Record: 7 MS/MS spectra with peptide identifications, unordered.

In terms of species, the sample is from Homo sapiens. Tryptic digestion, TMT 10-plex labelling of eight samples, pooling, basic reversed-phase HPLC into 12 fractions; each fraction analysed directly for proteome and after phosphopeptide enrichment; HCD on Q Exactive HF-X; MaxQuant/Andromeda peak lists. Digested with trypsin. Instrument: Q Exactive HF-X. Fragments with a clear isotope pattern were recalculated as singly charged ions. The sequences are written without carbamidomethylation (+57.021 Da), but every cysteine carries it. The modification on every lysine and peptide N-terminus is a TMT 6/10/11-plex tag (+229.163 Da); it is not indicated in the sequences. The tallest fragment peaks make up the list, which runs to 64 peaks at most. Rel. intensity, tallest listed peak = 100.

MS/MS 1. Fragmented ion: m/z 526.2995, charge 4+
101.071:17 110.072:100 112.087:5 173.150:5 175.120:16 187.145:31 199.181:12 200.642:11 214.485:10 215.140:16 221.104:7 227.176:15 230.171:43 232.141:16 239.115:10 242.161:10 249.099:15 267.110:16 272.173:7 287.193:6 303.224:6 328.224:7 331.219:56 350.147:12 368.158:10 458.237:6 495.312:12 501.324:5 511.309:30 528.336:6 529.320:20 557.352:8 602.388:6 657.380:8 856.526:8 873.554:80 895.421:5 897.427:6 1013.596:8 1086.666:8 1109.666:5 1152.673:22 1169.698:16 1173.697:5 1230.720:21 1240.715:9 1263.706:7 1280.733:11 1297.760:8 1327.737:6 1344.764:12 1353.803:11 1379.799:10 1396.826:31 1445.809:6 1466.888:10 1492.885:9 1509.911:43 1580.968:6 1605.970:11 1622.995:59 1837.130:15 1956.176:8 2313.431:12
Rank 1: TPTQTNGSNVPFKPR
Confidence in the match: 0.99
PTMs: only the fixed ones; Elemental formula: C87[13C]8H154N24[15N]2O27; Share of listed intensity explained: 36%; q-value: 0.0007
Peak identities: 101.07 -> imm Q | 112.09 -> imm R-17 | 175.12 -> y1 | 230.17 -> tag ion | 272.17 -> y2 | 303.22 -> a1 | 331.22 -> b1 | 501.32 -> a3 | 511.31 -> b3-18 | 529.32 -> b3 | 602.39 -> int(PFK) | 657.38 -> b4 | 856.53 -> y5-17 | 873.55 -> y5 | 1086.67 -> y7 | 1173.70 -> y8 | 1230.72 -> y9 | 1327.74 -> y10-17 | 1344.76 -> y10 | 1445.81 -> y11

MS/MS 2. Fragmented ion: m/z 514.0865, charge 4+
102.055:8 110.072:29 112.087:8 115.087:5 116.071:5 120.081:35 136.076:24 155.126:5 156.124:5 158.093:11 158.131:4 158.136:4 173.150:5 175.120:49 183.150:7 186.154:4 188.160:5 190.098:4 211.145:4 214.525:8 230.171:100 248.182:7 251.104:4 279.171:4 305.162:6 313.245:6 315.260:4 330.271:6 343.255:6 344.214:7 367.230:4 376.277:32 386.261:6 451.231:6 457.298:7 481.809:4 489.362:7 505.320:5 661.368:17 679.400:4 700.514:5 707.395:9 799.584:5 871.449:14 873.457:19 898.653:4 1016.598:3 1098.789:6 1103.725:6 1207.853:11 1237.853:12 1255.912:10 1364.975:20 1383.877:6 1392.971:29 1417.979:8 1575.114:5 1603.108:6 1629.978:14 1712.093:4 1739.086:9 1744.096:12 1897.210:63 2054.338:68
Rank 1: IKVVKHPIFER
Confidence in the match: 0.99
PTMs: only the fixed ones; Elemental formula: C89[13C]12H168N21[15N]3O20; Share of listed intensity explained: 44%; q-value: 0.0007
Peak identities: 102.06 -> imm E | 110.07 -> imm H | 112.09 -> imm R-17 | 120.08 -> imm F | 158.09 -> y1-17 | 175.12 -> y1 | 230.17 -> tag ion | 315.26 -> a1 | 343.26 -> b1 | 451.23 -> y3 | 661.37 -> y5 | 700.51 -> b2 | 799.58 -> b3 | 898.65 -> b4 | 1255.91 -> b5 | 1364.98 -> a6 | 1392.97 -> b6 | 1575.11 -> a8 | 1603.11 -> b8

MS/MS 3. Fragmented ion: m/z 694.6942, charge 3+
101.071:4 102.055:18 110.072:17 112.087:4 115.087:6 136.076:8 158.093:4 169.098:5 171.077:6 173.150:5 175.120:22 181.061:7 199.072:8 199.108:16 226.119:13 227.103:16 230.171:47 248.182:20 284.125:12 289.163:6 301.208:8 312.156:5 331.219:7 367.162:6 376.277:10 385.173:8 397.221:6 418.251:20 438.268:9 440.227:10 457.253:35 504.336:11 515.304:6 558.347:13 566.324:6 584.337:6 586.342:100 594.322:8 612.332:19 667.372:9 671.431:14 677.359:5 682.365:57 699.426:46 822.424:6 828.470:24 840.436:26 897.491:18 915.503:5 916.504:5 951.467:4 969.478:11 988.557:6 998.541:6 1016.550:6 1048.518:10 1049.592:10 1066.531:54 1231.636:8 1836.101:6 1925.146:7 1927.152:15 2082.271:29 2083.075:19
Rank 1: TSPAIESTPEGTPQPAGGR
Confidence in the match: 0.99
PTMs: only the fixed ones; Elemental formula: C85[13C]4H145N24[15N]O32; Share of listed intensity explained: 70%; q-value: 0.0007
Peak identities: 101.07 -> imm Q | 102.06 -> imm E | 112.09 -> imm R-17 | 158.09 -> y1-17 | 169.10 -> int(PA) | 175.12 -> y1 | 199.11 -> int(TP) | 226.12 -> int(PQ) | 227.10 -> int(PE) | 230.17 -> tag ion | 284.13 -> int(PEG) | 289.16 -> y3 | 331.22 -> b1 | 385.17 -> int(TPEG) | 418.25 -> b2 | 440.23 -> y5-17 | 457.25 -> y5 | 515.30 -> b3 | 558.35 -> a4 | 586.34 -> b4 | 671.43 -> a5 | 682.37 -> y7 | 699.43 -> b5 | 822.42 -> y9-18 | 828.47 -> b6 | 840.44 -> y9 | 897.49 -> b7-18 | 915.50 -> b7 | 951.47 -> y10-18 | 969.48 -> y10 | 988.56 -> a8 | 998.54 -> b8-18 | 1016.55 -> b8 | 1048.52 -> y11-18 | 1066.53 -> y11

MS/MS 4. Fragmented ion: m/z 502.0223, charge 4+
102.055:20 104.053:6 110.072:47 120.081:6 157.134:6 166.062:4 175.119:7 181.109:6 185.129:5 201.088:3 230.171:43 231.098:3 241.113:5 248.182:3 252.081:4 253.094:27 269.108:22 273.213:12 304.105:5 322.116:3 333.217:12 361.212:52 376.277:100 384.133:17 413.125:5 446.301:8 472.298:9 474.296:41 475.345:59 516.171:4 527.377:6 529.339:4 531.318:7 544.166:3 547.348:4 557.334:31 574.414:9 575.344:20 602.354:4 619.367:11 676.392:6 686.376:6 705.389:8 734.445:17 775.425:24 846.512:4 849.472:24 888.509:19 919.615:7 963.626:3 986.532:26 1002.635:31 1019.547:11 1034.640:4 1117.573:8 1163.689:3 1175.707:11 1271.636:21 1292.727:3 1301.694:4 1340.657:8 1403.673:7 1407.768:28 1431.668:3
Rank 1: MLTEAIMHDCVVK
Confidence in the match: 0.99
PTMs: only the fixed ones; Elemental formula: C81[13C]8H151N19[15N]2O24S3; Share of listed intensity explained: 77%; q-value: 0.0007
Peak identities: 102.06 -> imm E | 104.05 -> imm M | 110.07 -> imm H | 157.13 -> int(AI-28) | 185.13 -> int(AI) | 201.09 -> int(EA) | 230.17 -> tag ion | 231.10 -> int(TE) | 241.11 -> int(MH-28) | 253.09 -> int(HD) | 269.11 -> int(MH) | 333.22 -> a1 | 361.21 -> b1 | 376.28 -> y1 | 384.13 -> int(MHD) | 413.13 -> int(HDC) | 446.30 -> a2 | 474.30 -> b2 | 475.35 -> y2 | 544.17 -> int(MHDC) | 547.35 -> a3 | 557.33 -> b3-18 | 574.41 -> y3 | 575.34 -> b3 | 686.38 -> b4-18 | 734.45 -> y4 | 775.43 -> b5 | 849.47 -> y5 | 888.51 -> b6 | 986.53 -> y6 | 1019.55 -> b7 | 1117.57 -> y7 | 1271.64 -> b9 | 1301.69 -> y9 | 1403.67 -> a10 | 1431.67 -> b10

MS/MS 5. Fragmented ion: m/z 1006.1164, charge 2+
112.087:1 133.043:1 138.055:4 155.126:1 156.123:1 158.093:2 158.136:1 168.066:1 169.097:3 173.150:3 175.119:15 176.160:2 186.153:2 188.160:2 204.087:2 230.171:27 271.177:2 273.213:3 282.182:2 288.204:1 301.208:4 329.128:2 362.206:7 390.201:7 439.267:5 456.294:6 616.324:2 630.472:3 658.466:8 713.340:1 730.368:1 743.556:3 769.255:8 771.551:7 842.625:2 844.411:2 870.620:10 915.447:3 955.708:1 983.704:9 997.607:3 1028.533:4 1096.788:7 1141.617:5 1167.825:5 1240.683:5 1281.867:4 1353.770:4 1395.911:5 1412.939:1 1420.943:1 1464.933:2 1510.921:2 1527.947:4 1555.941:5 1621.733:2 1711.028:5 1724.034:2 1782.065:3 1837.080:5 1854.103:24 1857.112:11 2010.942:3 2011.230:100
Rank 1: AKLVILANNCPALR
Confidence in the match: 0.99
PTMs: only the fixed ones; Elemental formula: C84[13C]8H161N23[15N]2O22S; Share of listed intensity explained: 74%; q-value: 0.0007
Peak identities: 112.09 -> imm R-17 | 133.04 -> imm C(cam) | 158.09 -> y1-17 | 175.12 -> y1 | 230.17 -> tag ion | 271.18 -> y2-17 | 273.21 -> a1 | 282.18 -> int(PAL) | 288.20 -> y2 | 301.21 -> b1 | 329.13 -> int(CPA) | 439.27 -> y4-17 | 456.29 -> y4 | 616.32 -> y5 | 630.47 -> a2 | 658.47 -> b2 | 713.34 -> y6-17 | 730.37 -> y6 | 743.56 -> a3 | 771.55 -> b3 | 842.63 -> a4 | 844.41 -> y7 | 870.62 -> b4 | 915.45 -> y8 | 955.71 -> a5 | 983.70 -> b5 | 997.61 -> prec-17^2 | 1028.53 -> y9 | 1096.79 -> b6 | 1141.62 -> y10 | 1167.83 -> b7 | 1240.68 -> y11 | 1281.87 -> b8 | 1353.77 -> y12 | 1395.91 -> b9 | 1527.95 -> a10 | 1555.94 -> b10 | 1711.03 -> y13 | 1724.03 -> b12 | 2011.23 -> prec

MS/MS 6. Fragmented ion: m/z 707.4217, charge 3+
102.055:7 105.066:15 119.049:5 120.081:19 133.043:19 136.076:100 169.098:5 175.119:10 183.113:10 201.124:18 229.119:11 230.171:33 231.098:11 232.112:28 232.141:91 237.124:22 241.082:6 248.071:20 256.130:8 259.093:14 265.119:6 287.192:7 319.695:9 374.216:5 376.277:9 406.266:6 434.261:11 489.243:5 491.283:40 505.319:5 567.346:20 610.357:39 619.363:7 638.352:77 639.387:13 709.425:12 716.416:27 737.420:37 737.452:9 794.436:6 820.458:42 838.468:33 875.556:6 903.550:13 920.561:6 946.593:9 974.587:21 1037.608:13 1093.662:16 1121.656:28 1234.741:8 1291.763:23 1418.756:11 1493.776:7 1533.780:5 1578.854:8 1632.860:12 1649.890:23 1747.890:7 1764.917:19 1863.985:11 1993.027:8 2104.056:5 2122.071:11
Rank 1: MKGQAFIGLPNEK
Confidence in the match: 0.90
PTMs: only the fixed ones; Elemental formula: C88[13C]12H165N20[15N]3O24S; Share of listed intensity explained: 20%; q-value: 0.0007
Peak identities: 102.06 -> imm E | 120.08 -> imm F | 230.17 -> tag ion | 376.28 -> y1 | 505.32 -> y2 | 619.36 -> y3 | 716.42 -> y4 | 875.56 -> a4 | 903.55 -> b4 | 946.59 -> a5 | 974.59 -> b5 | 1093.66 -> a6 | 1121.66 -> b6 | 1234.74 -> b7 | 1291.76 -> b8

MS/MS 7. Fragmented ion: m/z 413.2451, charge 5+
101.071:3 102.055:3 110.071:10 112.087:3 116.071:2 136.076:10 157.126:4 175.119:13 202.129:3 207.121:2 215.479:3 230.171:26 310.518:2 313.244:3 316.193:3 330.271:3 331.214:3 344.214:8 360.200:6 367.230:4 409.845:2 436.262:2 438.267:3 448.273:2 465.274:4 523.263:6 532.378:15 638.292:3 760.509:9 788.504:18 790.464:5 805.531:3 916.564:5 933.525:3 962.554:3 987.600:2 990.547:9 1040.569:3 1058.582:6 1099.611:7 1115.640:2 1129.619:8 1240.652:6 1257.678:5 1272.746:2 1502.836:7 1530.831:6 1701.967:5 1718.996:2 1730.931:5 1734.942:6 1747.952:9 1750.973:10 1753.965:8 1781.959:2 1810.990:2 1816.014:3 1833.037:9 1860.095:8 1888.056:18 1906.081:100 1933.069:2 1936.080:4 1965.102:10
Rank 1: YFVKEFEEKR
Confidence in the match: 0.90
PTMs: only the fixed ones; Elemental formula: C89[13C]12H155N18[15N]3O24; Share of listed intensity explained: 20%; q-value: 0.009
Peak identities: 102.06 -> imm E | 112.09 -> imm R-17 | 136.08 -> imm Y | 175.12 -> y1 | 230.17 -> tag ion | 331.21 -> y3^2 | 409.85 -> prec-17^5 | 532.38 -> y2 | 790.46 -> y4 | 1272.75 -> b6 | 1502.84 -> a8 | 1530.83 -> b8